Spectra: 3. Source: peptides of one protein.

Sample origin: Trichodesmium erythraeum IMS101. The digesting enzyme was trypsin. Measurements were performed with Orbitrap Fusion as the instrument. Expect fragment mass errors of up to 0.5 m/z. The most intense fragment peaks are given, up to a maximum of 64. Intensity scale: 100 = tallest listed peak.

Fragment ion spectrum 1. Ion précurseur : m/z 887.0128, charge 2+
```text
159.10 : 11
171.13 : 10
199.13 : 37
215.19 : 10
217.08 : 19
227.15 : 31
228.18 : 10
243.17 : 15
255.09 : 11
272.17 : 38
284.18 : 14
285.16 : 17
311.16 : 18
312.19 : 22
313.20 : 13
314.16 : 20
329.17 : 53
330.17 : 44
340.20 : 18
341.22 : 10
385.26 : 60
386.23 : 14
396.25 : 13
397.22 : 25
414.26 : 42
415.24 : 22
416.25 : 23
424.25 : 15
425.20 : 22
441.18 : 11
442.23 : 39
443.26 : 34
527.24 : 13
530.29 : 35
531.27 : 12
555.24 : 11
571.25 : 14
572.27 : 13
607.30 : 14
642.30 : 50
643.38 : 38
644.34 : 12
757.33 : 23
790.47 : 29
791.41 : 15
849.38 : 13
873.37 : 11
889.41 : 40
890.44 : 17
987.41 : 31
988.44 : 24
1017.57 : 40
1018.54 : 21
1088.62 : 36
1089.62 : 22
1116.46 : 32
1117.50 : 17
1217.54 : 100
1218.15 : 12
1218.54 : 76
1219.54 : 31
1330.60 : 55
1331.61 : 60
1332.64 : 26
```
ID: LISELEAGAVFINGLVK
ID confidence: 99%
Interpreted peaks: 1217.54: y12; 1330.60: y13; 1017.57: y10; 889.41: y8; 199.13: a2; 1088.62: y11; 530.29: y5; 227.15: b2; 790.47: y7; 416.25: y4; 425.20: b4-H2O; 1089.62: y11 M+1; 1018.54: y10 M+1; 314.16: b3; 890.44: y8 M+1; 791.41: y7 M+1; 531.27: y5 M+1

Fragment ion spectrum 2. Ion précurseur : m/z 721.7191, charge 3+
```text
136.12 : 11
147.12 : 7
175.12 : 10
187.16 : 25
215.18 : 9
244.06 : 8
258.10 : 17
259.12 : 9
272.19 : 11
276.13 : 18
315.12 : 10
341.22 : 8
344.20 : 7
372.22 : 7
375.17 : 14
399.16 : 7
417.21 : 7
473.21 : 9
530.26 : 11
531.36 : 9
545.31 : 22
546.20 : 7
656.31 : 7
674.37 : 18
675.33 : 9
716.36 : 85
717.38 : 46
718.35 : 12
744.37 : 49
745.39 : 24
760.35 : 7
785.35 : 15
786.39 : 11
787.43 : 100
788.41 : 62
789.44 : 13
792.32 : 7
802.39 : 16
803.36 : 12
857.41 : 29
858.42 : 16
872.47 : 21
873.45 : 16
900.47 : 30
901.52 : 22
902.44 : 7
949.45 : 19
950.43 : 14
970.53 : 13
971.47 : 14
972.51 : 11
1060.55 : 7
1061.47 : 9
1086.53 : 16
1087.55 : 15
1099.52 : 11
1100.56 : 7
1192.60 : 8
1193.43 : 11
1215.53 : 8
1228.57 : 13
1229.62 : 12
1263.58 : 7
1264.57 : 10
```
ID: RFILADAIADQFQEGLVEK
ID confidence: 99%
Interpreted peaks: 787.43: b7; 716.36: b6; 788.41: b7 M+1; 717.38: b6 M+1; 900.47: b8; 545.31: y5; 872.47: a8; 949.45: y8; 276.13: y2; 674.37: y6; 258.10: y2-H2O; 802.39: y7; 1086.53: b10; 785.35: y7-NH3; 971.47: b9; 950.43: y8 M+1; 375.17: y3; 530.26: b4; 972.51: b9 M+1; 675.33: y6 M+1; 1192.60: y10; 656.31: y6-H2O; 417.21: b3; 399.16: b3-H2O; 147.12: y1; 546.20: y5 M+1; 1060.55: y9-NH3; 1263.58: y11

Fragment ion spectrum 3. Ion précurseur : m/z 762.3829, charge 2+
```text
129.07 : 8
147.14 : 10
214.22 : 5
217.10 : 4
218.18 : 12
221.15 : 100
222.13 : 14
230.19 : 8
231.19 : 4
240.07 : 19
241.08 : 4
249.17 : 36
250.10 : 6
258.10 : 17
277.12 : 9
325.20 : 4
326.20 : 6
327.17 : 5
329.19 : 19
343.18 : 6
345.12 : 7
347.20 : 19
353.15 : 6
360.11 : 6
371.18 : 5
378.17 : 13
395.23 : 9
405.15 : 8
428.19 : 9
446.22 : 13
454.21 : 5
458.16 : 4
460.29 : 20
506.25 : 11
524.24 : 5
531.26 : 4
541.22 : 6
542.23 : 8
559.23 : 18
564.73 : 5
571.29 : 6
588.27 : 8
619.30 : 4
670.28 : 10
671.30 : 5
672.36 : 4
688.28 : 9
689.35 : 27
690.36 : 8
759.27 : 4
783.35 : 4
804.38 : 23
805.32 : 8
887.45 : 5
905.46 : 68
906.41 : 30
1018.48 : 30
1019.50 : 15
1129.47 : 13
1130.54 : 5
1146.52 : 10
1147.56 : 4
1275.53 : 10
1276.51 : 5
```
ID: TFEQITDTQIEAK
ID confidence: 99%
Interpreted peaks: 221.15: a2; 905.46: y8; 249.17: b2; 1018.48: y9; 906.41: y8 M+1; 689.35: y6; 804.38: y7; 460.29: y4; 329.19: y3-H2O; 347.20: y3; 1019.50: y9 M+1; 378.17: b3; 218.18: y2; 506.25: b4; 1146.52: y10; 147.14: y1; 1275.53: y11; 588.27: y5; 129.07: y1-H2O; 805.32: y7 M+1; 690.36: y6 M+1; 345.12: y6++; 571.29: y5-NH3; 360.11: b3-H2O; 1276.51: y11 M+1; 887.45: y8-H2O; 619.30: b5; 1147.56: y10 M+1

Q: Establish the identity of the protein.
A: Aldehyde dehydrogenase (Tery_1926, Q113Z3).

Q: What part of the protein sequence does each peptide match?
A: TFEQITDTQIEAK (16-28), RFILADAIADQFQEGLVEK (267-285), LISELEAGAVFINGLVK (403-419).

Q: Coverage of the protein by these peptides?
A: 49 of 455 residues; coverage 11%.